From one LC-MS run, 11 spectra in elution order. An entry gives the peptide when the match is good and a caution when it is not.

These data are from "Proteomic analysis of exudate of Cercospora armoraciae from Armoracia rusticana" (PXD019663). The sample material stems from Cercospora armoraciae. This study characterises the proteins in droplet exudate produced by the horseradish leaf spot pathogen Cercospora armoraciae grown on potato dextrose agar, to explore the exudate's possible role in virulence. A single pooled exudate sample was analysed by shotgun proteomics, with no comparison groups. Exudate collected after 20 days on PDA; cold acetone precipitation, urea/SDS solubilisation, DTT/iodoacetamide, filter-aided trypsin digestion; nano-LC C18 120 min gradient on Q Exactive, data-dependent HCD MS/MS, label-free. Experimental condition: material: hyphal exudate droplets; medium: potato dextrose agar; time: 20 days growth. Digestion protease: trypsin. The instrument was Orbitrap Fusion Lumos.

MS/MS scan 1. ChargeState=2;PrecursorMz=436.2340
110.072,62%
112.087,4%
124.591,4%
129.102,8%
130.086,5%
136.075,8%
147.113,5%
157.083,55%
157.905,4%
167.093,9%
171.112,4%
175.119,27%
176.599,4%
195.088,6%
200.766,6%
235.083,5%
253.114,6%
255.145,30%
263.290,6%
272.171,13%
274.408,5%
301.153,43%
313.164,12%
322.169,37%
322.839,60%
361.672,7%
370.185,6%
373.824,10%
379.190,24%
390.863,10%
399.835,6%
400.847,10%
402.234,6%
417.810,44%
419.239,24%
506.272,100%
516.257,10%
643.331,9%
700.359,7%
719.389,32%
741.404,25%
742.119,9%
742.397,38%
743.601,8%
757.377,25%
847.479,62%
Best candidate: LGGHSFPR via the M+1 peak (prob. 99%)
Modified residues: none
Matched intensity: 44%
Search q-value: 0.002
Fragment assignments: 110.07 (immonium H) | 112.09 (immonium R-NH3) | 167.09 (GH-CO internal) | 171.11 (b2) | 175.12 (y1) | 195.09 (GH internal) | 255.15 (y2-NH3) | 272.17 (y2) | 313.16 (y5-H2O 2+) | 322.17 (y5 2+) | 370.19 (y7-H2O 2+) | 379.19 (y7 2+) | 419.24 (y3) | 506.27 (y4) | 643.33 (y5) | 700.36 (y6) | 757.38 (y7)

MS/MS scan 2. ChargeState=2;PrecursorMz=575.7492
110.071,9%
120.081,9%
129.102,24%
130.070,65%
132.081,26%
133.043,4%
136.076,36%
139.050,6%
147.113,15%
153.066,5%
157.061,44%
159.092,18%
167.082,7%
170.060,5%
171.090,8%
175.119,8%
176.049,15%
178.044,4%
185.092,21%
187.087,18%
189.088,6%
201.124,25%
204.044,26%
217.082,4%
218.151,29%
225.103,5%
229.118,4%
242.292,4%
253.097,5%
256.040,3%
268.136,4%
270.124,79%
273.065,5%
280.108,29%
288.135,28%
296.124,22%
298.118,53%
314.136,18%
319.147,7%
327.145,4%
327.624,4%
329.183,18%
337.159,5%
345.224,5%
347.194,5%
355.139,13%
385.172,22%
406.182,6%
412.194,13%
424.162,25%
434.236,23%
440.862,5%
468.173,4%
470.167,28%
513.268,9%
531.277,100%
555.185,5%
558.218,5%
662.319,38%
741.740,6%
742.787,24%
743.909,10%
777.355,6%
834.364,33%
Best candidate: EWGDMPSEAK via the M+1 peak (prob. 99%)
Modified residues: none
Matched intensity: 45%
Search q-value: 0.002
Fragment assignments: 129.10 (y1-H2O) | 147.11 (y1) | 159.09 (immonium W) | 201.12 (y2-NH3) | 218.15 (y2) | 288.14 (a2) | 296.12 (PSE-H2O internal) | 298.12 (b2-H2O) | 314.14 (PSE internal) | 329.18 (y3-H2O) | 347.19 (y3) | 355.14 (b3-H2O) | 385.17 (PSEA internal) | 470.17 (b4-H2O) | 513.27 (y5-H2O) | 531.28 (y5) | 662.32 (y6) | 777.36 (y7) | 834.36 (y8)

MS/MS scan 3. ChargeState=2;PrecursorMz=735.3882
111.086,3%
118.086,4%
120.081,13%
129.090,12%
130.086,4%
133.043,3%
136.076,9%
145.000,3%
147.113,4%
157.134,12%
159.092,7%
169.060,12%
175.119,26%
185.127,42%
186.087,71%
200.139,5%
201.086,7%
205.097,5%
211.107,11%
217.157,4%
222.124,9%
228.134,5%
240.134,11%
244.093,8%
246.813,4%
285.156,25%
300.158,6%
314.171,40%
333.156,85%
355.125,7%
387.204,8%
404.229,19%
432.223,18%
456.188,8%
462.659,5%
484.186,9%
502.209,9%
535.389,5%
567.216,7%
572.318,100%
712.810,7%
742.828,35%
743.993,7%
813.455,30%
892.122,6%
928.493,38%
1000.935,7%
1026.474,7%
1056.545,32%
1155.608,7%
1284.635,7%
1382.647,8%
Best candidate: LAEVQDQIPSVNR via the M+1 peak (prob. 90%)
Modified residues: none
Matched intensity: 43%
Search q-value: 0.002
Fragment assignments: 157.13 (a2) | 175.12 (y1) | 185.13 (b2) | 200.14 (VQ-CO internal) | 201.09 (AE internal) | 228.13 (VQ internal) | 244.09 (QD internal) | 314.17 (b3) | 572.32 (y5) | 813.46 (y7) | 928.49 (y8) | 1056.55 (y9) | 1155.61 (y10) | 1284.64 (y11)

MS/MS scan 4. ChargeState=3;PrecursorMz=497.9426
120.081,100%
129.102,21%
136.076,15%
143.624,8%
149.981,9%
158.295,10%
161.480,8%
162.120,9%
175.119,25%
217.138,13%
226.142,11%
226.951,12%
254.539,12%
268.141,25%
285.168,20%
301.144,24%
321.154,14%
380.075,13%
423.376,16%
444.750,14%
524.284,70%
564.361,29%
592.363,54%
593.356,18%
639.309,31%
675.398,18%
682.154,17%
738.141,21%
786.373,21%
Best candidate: QRPPILFDSVYR via the M+1 peak (prob. 99%)
Modified residues: none
Matched intensity: 61%
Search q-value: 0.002
Fragment assignments: 120.08 (immonium F) | 136.08 (immonium Y) | 175.12 (y1) | 268.14 (b2-NH3) | 285.17 (b2) | 321.15 (y2-NH3) | 524.28 (y4) | 564.36 (a5) | 592.36 (b5) | 639.31 (y5) | 786.37 (y6)

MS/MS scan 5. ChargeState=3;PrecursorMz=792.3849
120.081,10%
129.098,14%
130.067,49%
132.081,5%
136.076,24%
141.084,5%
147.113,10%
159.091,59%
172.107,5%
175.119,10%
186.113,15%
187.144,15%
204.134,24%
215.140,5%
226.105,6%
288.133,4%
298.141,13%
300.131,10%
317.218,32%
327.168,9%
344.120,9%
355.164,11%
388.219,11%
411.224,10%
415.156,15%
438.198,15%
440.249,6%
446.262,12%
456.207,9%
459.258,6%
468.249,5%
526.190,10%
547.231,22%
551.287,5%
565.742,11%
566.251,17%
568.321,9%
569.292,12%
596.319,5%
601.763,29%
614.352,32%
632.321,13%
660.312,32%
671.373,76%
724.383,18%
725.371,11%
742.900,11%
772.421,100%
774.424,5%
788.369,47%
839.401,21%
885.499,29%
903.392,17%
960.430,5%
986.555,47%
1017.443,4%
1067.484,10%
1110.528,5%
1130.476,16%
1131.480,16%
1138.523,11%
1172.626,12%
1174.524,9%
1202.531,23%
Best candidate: M[Oxidation]RDQIQN[Deamidated]GGNAWTITGPAELGK via the M+1 peak (prob. 90%)
Modified residues: oxidation on M1 and deamidation on N7
Matched intensity: 72%
Fragment assignments: 147.11 (y1) | 159.09 (immonium W) | 187.14 (TI-CO internal) | 204.13 (y2) | 215.14 (TI internal) | 288.13 (WT internal) | 298.14 (PAE internal) | 300.13 (GGNA internal) | 317.22 (y3) | 327.17 (TGPA internal) | 344.12 (N[Deamidated]GGN internal) | 355.16 (GPAE internal) | 411.22 (PAEL internal) | 446.26 (y4) | 468.25 (PAELG internal) | 547.23 (b4) | 566.25 (b10 2+) | 596.32 (b5-CH4SO) | 601.76 (b11 2+) | 614.35 (y6) | 632.32 (a5) | 660.31 (b5) | 671.37 (y7) | 772.42 (y8) | 788.37 (b6) | 839.40 (b7-CH4SO) | 885.50 (y9) | 903.39 (b7) | 960.43 (b8) | 986.56 (y10) | 1017.44 (b9) | 1067.48 (b10-CH4SO) | 1131.48 (b10) | 1138.52 (b11-CH4SO) | 1172.63 (y11) | 1174.52 (a11) | 1202.53 (b11)

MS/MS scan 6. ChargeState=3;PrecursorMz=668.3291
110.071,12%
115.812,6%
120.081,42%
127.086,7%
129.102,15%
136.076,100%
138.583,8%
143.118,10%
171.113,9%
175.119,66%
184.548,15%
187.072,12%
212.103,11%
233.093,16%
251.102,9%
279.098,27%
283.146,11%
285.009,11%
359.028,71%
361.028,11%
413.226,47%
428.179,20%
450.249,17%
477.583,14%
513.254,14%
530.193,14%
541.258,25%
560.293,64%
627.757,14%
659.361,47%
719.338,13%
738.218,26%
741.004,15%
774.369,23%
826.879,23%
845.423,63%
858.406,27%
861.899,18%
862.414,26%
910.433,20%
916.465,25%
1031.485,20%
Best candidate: IPSNEIM[Oxidation]GLDAGEVFTHR via the M+1 peak (prob. 99%)
Modified residues: oxidation on M7
Matched intensity: 47%
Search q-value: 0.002
Fragment assignments: 110.07 (immonium H) | 120.08 (immonium F) | 143.12 (GL-CO internal) | 171.11 (GL internal) | 175.12 (y1) | 187.07 (DA internal) | 413.23 (y3) | 428.18 (PSNE internal) | 541.26 (b5) | 560.29 (y4) | 659.36 (y5) | 845.42 (y7) | 858.41 (b8) | 916.47 (y8) | 1031.49 (y9)

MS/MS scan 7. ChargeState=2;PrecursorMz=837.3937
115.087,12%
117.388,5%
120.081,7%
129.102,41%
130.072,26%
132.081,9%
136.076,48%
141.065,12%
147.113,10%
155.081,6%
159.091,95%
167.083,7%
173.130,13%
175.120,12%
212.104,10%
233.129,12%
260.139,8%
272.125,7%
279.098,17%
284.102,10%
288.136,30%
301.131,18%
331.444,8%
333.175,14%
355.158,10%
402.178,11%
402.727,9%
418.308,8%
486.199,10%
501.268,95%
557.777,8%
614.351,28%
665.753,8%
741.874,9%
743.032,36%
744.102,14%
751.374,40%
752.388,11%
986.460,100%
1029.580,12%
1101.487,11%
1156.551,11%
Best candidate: WTWNVPC[Carbamidomethyl]DLPAGEK via the M+1 peak (prob. 90%)
Modified residues: carbamidomethylation on C7
Matched intensity: 53%
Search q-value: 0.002
Fragment assignments: 129.10 (y1-H2O) | 147.11 (y1) | 159.09 (immonium W) | 260.14 (a2) | 288.14 (b2) | 301.13 (WN internal) | 333.18 (y3) | 402.18 (TWN internal) | 486.20 (PC[Carbamidomethyl]DL internal) | 501.27 (y5) | 614.35 (y6) | 986.46 (y9)

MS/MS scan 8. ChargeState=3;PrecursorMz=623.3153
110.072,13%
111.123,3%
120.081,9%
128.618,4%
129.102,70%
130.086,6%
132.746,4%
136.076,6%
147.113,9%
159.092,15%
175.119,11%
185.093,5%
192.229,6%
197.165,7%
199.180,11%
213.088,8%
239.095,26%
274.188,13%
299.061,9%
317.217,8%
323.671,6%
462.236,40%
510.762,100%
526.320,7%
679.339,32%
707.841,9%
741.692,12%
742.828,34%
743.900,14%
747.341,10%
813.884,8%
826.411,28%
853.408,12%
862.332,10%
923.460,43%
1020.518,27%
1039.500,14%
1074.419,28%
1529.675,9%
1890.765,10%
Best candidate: KLPDFDIWYDVHGIK with a sodium ion in place of a proton (+21.982 Da); the site is not settled (prob. 75%)
Fragment assignments: 110.07 (immonium H) | 120.08 (immonium F) | 129.10 (y1-H2O) | 130.09 (y1-NH3) | 136.08 (immonium Y) | 147.11 (y1) | 159.09 (immonium W) | 317.22 (y3) | 707.84 (b11 2+) | 813.88 (y13 2+) | 853.41 (y7) | 1039.50 (y8) | 1529.68 (y12)

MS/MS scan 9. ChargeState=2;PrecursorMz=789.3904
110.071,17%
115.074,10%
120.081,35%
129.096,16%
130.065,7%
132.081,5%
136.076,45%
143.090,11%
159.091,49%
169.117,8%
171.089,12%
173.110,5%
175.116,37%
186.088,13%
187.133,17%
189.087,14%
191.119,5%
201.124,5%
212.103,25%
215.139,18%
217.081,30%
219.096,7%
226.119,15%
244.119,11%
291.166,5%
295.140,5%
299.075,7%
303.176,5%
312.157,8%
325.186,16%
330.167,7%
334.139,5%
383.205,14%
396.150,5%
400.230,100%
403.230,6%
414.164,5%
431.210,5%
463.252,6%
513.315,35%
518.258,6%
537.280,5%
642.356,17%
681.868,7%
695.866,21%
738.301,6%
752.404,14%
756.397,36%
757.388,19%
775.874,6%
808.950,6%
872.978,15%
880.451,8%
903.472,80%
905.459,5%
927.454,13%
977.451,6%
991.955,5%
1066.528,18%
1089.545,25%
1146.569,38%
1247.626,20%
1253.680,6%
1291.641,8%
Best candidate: TDLTGWFNELPAGR via the M+1 peak (prob. 99%)
Modified residues: none
Matched intensity: 57%
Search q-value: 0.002
Fragment assignments: 120.08 (immonium F) | 159.09 (immonium W) | 175.12 (y1) | 189.09 (a2) | 215.14 (LT internal) | 217.08 (b2) | 226.12 (PAG internal) | 303.18 (y3) | 312.16 (b3-H2O) | 330.17 (b3) | 383.21 (y4-NH3) | 400.23 (y4) | 431.21 (b4) | 513.32 (y5) | 642.36 (y6) | 756.40 (y7) | 903.47 (y8) | 1089.55 (y9) | 1146.57 (y10) | 1247.63 (y11)

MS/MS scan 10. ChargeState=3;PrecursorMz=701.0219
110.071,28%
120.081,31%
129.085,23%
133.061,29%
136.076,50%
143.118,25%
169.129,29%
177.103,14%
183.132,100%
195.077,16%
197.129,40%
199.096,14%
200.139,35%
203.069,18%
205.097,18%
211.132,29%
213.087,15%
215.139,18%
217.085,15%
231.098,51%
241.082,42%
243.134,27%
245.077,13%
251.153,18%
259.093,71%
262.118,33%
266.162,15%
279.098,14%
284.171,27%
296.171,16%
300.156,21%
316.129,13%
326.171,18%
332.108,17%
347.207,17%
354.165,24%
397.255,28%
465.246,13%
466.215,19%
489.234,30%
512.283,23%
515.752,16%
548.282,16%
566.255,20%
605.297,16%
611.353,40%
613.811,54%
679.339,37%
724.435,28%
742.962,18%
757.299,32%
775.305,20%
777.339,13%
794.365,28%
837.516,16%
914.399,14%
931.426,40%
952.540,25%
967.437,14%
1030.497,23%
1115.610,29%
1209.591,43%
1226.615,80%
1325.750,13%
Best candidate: QVSDESEPIYDLIVDLHK via the M+1 peak (prob. 99%)
Modified residues: none
Matched intensity: 28%
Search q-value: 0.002
Fragment assignments: 110.07 (immonium H) | 136.08 (immonium Y) | 200.14 (a2) | 266.16 (y2-H2O) | 284.17 (y2) | 332.11 (SDE internal) | 397.26 (y3) | 465.25 (VDLH internal) | 489.23 (PIYD internal) | 512.28 (y4) | 611.35 (y5) | 724.44 (y6) | 757.30 (b7-H2O) | 775.31 (b7) | 837.52 (y7) | 952.54 (y8) | 967.44 (b9-H2O) | 1115.61 (y9) | 1325.75 (y11)

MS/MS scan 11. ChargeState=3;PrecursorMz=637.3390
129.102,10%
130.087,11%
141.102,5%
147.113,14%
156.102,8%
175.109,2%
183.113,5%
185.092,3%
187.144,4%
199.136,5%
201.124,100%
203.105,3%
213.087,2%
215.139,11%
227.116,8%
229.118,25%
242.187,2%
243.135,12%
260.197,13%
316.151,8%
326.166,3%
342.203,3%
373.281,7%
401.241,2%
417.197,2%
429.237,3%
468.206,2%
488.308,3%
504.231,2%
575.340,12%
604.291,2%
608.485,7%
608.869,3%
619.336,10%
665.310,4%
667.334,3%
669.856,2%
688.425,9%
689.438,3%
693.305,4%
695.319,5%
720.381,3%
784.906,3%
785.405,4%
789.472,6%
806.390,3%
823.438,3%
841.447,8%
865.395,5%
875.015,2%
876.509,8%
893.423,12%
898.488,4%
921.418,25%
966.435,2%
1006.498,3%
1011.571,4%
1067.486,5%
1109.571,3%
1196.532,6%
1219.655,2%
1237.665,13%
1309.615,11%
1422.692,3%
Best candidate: DILETTPELSTLSDILK and a sodium ion in place of a proton (+21.982 Da), position not fixed by the fragments (prob. 90%)
Fragment assignments: 129.10 (y1-H2O) | 130.09 (y1-NH3) | 147.11 (y1) | 175.11 (TT-CO internal) | 185.09 (TT-H2O internal) | 187.14 (y3 2+) | 201.12 (a2) | 203.11 (TT internal) | 215.14 (TL internal) | 229.12 (b2) | 242.19 (y2-H2O) | 243.14 (LE internal) | 260.20 (y2) | 316.15 (LSD internal) | 342.20 (b3) | 373.28 (y3) | 417.20 (TLSD internal) | 429.24 (LSDI internal) | 488.31 (y4) | 575.34 (y5) | 619.34 (y11 2+) | 669.86 (y12 2+) | 688.43 (y6) | 720.38 (y13 2+) | 784.91 (y14 2+) | 785.41 (y14 2+ iso1) | 789.47 (y7) | 841.45 (y15 2+) | 876.51 (y8) | 893.42 (a8) | 921.42 (b8) | 1219.66 (y11-H2O) | 1237.67 (y11) | 1422.69 (b13)